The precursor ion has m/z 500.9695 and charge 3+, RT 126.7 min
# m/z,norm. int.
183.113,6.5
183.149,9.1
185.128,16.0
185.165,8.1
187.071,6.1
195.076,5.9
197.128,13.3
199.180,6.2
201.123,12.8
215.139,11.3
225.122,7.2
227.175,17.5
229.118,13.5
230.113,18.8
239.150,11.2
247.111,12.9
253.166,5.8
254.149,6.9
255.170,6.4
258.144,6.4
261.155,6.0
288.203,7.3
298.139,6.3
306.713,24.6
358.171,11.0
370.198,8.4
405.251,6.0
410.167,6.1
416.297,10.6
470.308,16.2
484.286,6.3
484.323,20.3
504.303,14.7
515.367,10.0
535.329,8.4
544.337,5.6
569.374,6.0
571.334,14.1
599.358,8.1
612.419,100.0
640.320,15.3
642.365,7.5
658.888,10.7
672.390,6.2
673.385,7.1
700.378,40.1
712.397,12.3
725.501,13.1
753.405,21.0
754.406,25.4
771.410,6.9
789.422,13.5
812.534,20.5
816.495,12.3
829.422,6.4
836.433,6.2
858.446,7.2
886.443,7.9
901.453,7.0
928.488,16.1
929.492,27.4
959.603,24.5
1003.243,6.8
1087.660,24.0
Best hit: AITQQFSIPVLRK - 0.99
Modifications: none; Molecular formula: C69H117N19O18; Monoisotopic mass: 1499.8824 Da; Error: +2.8 ppm; Explained intensity: 34%; Backbone bonds with an ion: 8 of 12; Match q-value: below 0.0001; Order not shown by the fragments: A1-I2, T3-Q4, L11-K13
Annotation: b2 at 185.128, y5^2 at 306.713, int(TQQ) at 358.171, y3 at 416.297, y4 at 515.367, y9-H2O^2 at 535.329, y9^2 at 544.337, y10-H2O^2 at 599.358, y5 at 612.419, y11^2 at 658.888, y6 at 725.501, y7 at 812.534, y8 at 959.603, y9 at 1087.660

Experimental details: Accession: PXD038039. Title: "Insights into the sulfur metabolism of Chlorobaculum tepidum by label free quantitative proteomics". In terms of species, the sample is from Chlorobaculum tepidum TLS. Sample details: material: whole cell lysate; time: 40 hours post incubation. Digestion was done with trypsin. Ion dissociation was performed by HCD.